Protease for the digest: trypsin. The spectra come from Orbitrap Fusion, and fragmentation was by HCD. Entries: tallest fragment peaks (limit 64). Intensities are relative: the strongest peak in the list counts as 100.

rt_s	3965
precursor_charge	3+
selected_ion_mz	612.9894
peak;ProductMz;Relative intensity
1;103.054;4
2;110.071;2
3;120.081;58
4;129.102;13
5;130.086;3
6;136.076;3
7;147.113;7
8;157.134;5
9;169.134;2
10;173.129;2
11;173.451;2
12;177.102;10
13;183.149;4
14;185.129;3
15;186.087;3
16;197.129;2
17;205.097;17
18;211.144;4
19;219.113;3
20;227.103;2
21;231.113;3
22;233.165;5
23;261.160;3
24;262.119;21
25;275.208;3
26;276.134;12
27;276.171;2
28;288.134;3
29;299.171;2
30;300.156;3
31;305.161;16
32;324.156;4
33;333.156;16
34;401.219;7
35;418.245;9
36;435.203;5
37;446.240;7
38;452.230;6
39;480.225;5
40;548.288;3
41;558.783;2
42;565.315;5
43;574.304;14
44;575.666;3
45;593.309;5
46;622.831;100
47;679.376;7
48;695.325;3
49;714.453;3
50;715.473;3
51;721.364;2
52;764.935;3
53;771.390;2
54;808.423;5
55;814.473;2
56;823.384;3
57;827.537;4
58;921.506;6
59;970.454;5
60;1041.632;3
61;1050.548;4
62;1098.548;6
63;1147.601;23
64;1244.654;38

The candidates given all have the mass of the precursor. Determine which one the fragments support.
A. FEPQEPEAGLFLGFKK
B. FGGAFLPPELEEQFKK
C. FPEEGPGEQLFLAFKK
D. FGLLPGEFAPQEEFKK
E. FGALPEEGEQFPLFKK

It is B, FGGAFLPPELEEQFKK. Ion types: b and y; matched: 2 for A, 15 for B, 2 for C, 4 for D and 4 for E.

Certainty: 0.99
Matched peaks: 622.831 = y10++, 120.081 = immonium F, 1244.654 = y10, 1147.601 = y9, 262.119 = b3, 205.097 = b2, 333.156 = b4, 305.161 = a4, 574.304 = y9++, 129.102 = y1-H2O, 276.134 = QF internal, 177.102 = a2, 679.376 = y5, 147.113 = y1, 921.506 = y7, 452.230 = a5, 480.225 = b5, 565.315 = a6, 593.309 = b6, 233.165 = FL-CO internal, 808.423 = y6, 183.149 = LP-CO internal, 324.156 = PPE internal, 1050.548 = y8, 211.144 = LP internal, 186.087 = GGA internal, 261.160 = FL internal, 130.086 = y1-NH3, 695.325 = PPELEE internal, 275.208 = y2, 219.113 = AF internal, 276.171 = FK internal, 227.103 = PE internal